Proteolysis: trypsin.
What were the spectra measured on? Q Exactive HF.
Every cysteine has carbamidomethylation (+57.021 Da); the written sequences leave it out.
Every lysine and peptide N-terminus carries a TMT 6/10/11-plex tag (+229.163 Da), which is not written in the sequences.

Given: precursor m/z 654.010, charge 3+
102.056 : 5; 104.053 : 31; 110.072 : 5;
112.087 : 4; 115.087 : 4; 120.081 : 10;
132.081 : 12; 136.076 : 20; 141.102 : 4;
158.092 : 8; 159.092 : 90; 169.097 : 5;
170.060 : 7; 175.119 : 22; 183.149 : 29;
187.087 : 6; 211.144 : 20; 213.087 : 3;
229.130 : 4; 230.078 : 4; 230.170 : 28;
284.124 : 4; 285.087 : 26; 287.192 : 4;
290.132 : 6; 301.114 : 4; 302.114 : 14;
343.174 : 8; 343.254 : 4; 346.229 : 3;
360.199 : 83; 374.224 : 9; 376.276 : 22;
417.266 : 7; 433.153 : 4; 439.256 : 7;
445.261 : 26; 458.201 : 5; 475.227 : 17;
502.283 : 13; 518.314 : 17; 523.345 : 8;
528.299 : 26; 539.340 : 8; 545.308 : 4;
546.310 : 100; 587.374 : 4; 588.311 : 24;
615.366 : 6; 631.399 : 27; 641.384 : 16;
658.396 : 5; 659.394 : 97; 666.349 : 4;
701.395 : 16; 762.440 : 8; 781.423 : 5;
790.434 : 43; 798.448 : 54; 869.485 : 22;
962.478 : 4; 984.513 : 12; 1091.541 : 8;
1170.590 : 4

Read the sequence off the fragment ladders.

Given a precursor m/z of 654.010 and a charge of 3+, the neutral mass equals 1959.008 Da.

In the y series, reading runs from the C-terminus and begins at water plus a proton (19.018):
y1 175.119: +156.101 = R
y(n) 360.199: +185.080 = a gap consistent with A + N, or G + Q
y(n) 475.227: +115.028 = D
y(n) 588.311: +113.084 = L/I
y(n) 701.395: +113.084 = L/I
y(n) 798.448: +97.053 = P
y(n) 869.485: +71.037 = A
y(n) 984.513: +115.028 = D
y(n) 1170.590: +186.077 = W
From the last y ion up to MH+: 789.43 = a gap, not read here

b ladder, starting at 1.007 for a proton, read from the N-terminus:
b1 287.192: +286.185 = G with the terminal +229.16
b2 374.224: +87.032 = S
b3 445.261: +71.037 = A
b4 546.310: +101.049 = T
b5 659.394: +113.084 = L/I
b6 790.434: +131.040 = M
b8 1091.541: +301.107 = a gap consistent with D + W

Sequence with mass gaps: GSATLMWDAPLLD<gap 185.080>R. Mass does not tell L from I, so L stands for either.

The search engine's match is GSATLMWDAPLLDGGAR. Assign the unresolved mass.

185.080 Da is GGA, whose residues add up to 185.080.
The peptide's calculated mass is 1959.009 Da.

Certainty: confident, 99%
Ion assignments:
* 104.053 = immonium M
* 112.087 = immonium R-NH3
* 141.102 = internal-AP-CO
* 158.092 = y1-NH3
* 159.092 = immonium W
* 169.097 = internal-AP
* 175.119 = y1
* 183.149 = internal-PL-CO
* 211.144 = internal-PL
* 229.130 = y2-NH3
* 230.078 = internal-DGG
* 230.170 = whole tag
* 284.124 = internal-DAP
* 287.192 = b1
* 301.114 = internal-DGGA
* 302.114 = internal-WD
* 343.174 = y4-NH3
* 346.229 = a2
* 360.199 = y4
* 374.224 = b2
* 417.266 = a3
* 433.153 = internal-MWD
* 439.256 = internal-PLLD
* 445.261 = b3
* 458.201 = y5-NH3
* 475.227 = y5
* 518.314 = a4
* 528.299 = b4-H2O
* 546.310 = b4
* 588.311 = y6
* 631.399 = a5
* 641.384 = b5-H2O
* 659.394 = b5
* 701.395 = y7
* 762.440 = a6
* 781.423 = y8-NH3
* 790.434 = b6
* 798.448 = y8
* 869.485 = y9
* 984.513 = y10
* 1091.541 = b8
* 1170.590 = y11